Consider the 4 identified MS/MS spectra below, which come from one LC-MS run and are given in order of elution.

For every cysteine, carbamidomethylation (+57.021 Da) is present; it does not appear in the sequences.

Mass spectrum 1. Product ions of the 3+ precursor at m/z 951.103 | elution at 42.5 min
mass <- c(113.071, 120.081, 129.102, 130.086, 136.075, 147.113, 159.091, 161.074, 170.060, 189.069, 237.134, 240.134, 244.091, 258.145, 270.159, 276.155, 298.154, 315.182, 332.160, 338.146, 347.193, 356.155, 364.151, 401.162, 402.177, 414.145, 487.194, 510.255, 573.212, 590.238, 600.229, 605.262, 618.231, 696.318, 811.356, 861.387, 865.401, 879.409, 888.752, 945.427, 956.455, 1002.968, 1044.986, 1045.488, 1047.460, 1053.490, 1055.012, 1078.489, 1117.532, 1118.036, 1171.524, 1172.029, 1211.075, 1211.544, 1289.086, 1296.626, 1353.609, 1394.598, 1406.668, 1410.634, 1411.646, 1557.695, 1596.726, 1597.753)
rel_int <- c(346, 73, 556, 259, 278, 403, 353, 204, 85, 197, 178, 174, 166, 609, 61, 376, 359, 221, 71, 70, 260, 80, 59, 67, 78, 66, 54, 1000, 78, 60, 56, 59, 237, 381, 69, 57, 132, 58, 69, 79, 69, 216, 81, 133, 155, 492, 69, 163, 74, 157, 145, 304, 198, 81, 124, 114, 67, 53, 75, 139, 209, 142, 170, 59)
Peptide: GMAGDWKTTFTVAQNERFDADYAEK 90%
Assigned peaks: 120.081 -> immonium F, 129.102 -> y1-H2O, 130.086 -> y1-NH3, 136.075 -> immonium Y, 147.113 -> y1, 159.091 -> immonium W, 161.074 -> a2, 189.069 -> b2, 244.091 -> internal-NE, 258.145 -> y2-H2O, 276.155 -> y2, 315.182 -> internal-WK, 347.193 -> y3, 364.151 -> internal-YAE, 414.145 -> b5-H2O, 510.255 -> y4, 590.238 -> a6, 600.229 -> b6-H2O, 618.231 -> b6, 696.318 -> y6, 945.427 -> precursor-NH3^3, 1002.968 -> y17^2, 1044.986 -> y18-NH3^2, 1045.488 -> y18-NH3^2 iso1, 1053.490 -> y18^2, 1078.489 -> b19^2, 1117.532 -> y19^2, 1118.036 -> y19^2 iso1, 1171.524 -> b21^2, 1172.029 -> b21^2 iso1

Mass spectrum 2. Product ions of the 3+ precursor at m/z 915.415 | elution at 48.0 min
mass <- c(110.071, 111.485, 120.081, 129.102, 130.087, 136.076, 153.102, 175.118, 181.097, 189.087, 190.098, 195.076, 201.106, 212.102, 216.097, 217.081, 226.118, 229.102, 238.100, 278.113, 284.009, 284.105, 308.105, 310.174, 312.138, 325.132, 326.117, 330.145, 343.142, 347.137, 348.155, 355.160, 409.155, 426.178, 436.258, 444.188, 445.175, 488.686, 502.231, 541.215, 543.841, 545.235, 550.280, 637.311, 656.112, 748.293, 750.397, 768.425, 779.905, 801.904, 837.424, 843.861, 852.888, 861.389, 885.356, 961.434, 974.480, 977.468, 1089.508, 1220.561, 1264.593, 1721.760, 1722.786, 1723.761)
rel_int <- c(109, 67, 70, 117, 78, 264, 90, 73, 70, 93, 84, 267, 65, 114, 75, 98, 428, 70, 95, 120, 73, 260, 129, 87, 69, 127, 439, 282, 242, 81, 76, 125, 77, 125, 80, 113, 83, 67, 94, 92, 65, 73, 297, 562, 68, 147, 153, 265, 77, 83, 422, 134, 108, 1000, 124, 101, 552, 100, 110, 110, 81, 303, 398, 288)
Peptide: NPMTNYTTVPQEFMDHSISPFMR picked at isotope +1 90%
Assigned peaks: 110.071 -> immonium H, 120.081 -> immonium F, 136.076 -> immonium Y, 175.118 -> y1, 195.076 -> b2-NH3, 201.106 -> internal-PM-CO, 212.102 -> b2, 216.097 -> internal-TN, 226.118 -> internal-PQ, 229.102 -> internal-PM, 278.113 -> internal-NY, 312.138 -> internal-PMT-H2O, 325.132 -> b3-H2O, 326.117 -> b3-NH3, 330.145 -> internal-PMT, 343.142 -> b3, 347.137 -> internal-MTN, 355.160 -> internal-PQE, 426.178 -> b4-H2O, 444.188 -> b4, 502.231 -> internal-PQEF, 550.280 -> y4, 637.311 -> y5, 748.293 -> internal-PQEFMD, 750.397 -> y6, 837.424 -> y7, 861.389 -> y14^2, 961.434 -> y16^2, 974.480 -> y8, 1089.508 -> y9, 1220.561 -> y10, 1721.760 -> y14

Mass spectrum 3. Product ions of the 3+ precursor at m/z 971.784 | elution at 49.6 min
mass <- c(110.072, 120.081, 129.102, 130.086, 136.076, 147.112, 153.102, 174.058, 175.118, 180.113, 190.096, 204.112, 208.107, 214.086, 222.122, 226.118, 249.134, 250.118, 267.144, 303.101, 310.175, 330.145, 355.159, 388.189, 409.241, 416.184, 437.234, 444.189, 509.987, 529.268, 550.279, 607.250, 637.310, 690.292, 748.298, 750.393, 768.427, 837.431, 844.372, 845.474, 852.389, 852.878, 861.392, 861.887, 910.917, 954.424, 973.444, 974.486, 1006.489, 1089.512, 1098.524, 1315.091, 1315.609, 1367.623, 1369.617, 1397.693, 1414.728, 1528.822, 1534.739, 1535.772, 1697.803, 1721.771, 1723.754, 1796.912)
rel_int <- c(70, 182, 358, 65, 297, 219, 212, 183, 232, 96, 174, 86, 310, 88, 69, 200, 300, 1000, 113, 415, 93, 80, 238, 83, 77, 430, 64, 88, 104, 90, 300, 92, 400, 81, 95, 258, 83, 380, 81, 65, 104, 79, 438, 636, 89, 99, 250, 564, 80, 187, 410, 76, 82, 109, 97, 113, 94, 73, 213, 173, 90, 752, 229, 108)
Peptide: (ac)-KNPMTNYTTVPQEFMDHSISPFMR 90%
Assigned peaks: 110.072 -> immonium H, 120.081 -> immonium F, 136.076 -> immonium Y, 175.118 -> y1, 267.144 -> b2-H2O, 330.145 -> internal-PMT, 355.159 -> internal-PQE, 444.189 -> internal-NPMT, 550.279 -> y4, 607.250 -> internal-PMTNY, 637.310 -> y5, 748.298 -> internal-PQEFMD, 750.393 -> y6, 837.431 -> y7, 852.389 -> y14-H2O^2, 852.878 -> y14-NH3^2, 861.392 -> y14^2, 861.887 -> y14^2 iso1, 910.917 -> y15^2, 974.486 -> y8, 1089.512 -> y9, 1315.091 -> y22^2, 1367.623 -> y11, 1721.771 -> y14

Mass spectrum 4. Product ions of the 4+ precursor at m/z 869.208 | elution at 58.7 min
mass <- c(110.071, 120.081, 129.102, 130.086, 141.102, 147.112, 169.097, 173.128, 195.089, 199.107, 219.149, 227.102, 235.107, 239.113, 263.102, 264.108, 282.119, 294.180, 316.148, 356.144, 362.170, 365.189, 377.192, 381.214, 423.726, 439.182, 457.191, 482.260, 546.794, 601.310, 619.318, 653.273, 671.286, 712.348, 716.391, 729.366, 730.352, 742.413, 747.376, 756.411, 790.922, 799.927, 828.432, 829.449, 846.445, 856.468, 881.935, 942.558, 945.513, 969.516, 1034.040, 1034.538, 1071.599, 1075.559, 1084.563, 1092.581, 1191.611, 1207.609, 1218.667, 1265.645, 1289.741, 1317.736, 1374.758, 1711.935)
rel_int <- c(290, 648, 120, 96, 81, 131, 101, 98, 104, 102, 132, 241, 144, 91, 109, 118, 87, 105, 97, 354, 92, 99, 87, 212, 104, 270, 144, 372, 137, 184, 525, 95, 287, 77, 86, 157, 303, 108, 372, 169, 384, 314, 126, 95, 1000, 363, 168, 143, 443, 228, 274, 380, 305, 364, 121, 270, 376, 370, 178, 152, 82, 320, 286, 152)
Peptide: (ac)-REIQKILEFVGRSLPEETVDFVVQHTSFK 90%
Assigned peaks: 110.071 -> immonium H, 120.081 -> immonium F, 129.102 -> y1-H2O, 130.086 -> y1-NH3, 147.112 -> y1, 199.107 -> internal-PE-CO, 227.102 -> internal-PE, 235.107 -> internal-SF, 239.113 -> internal-HT, 263.102 -> internal-DF, 294.180 -> y2, 316.148 -> internal-TVD, 356.144 -> internal-PEE, 362.170 -> internal-VDF, 365.189 -> y6-H2O^2, 381.214 -> y3, 423.726 -> y7^2, 457.191 -> internal-PEET, 482.260 -> y4, 546.794 -> y9^2, 601.310 -> y5-H2O, 619.318 -> y5, 671.286 -> internal-PEETVD, 729.366 -> y6-H2O, 730.352 -> y6-NH3, 747.376 -> y6, 756.411 -> b19^3, 828.432 -> y7-H2O, 846.445 -> y7, 881.935 -> y15^2, 945.513 -> y8, 1075.559 -> y9-NH3, 1092.581 -> y9, 1207.609 -> y10

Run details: This one is from Homo sapiens. The proteins were cleaved with trypsin. Note that fragmentation was by HCD.